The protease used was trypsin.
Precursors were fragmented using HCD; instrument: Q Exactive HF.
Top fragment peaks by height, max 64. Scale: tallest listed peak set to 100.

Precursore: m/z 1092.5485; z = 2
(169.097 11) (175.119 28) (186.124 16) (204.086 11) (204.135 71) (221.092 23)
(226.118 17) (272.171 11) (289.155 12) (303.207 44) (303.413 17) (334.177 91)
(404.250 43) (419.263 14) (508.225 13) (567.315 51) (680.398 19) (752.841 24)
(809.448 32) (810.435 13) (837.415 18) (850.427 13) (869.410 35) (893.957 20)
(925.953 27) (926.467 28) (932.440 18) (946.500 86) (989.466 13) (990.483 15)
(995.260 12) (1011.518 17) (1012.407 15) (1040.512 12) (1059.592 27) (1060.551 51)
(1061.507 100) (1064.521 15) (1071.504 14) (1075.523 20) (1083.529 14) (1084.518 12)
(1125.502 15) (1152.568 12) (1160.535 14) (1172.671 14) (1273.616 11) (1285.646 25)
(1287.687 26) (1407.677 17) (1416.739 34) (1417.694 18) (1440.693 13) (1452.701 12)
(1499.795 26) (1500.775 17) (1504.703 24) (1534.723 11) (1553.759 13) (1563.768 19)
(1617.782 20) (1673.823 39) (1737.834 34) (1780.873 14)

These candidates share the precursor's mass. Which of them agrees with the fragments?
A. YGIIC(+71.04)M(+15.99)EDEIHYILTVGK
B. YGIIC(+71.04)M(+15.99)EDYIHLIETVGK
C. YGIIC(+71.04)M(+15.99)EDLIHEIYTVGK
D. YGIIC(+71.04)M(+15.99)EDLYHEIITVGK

YGIIC(+71.04)M(+15.99)EDLIHEIYTVGK, labeled C. b and y ion matches: 13 for A, 13 for B, 22 for C and 15 for D.

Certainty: 0.99
Peak assignments: 186.12 -> y2-H2O, 204.14 -> y2, 221.09 -> b2, 303.21 -> y3, 334.18 -> b3, 404.25 -> y4, 567.32 -> y5, 680.40 -> y6, 752.84 -> b12²⁺, 809.45 -> y7, 837.42 -> y14-CH4SO²⁺, 869.41 -> y14²⁺, 893.96 -> y15-CH4SO²⁺, 925.95 -> y15²⁺, 932.44 -> b15-H2O²⁺, 946.50 -> y8, 1012.41 -> b8, 1059.59 -> y9, 1083.53 -> precursor-H2O²⁺, 1125.50 -> b9, 1172.67 -> y10, 1287.69 -> y11, 1416.74 -> y12, 1440.69 -> b12-CH4SO, 1504.70 -> b12, 1563.77 -> y13, 1617.78 -> b13, 1673.82 -> y14-CH4SO, 1737.83 -> y14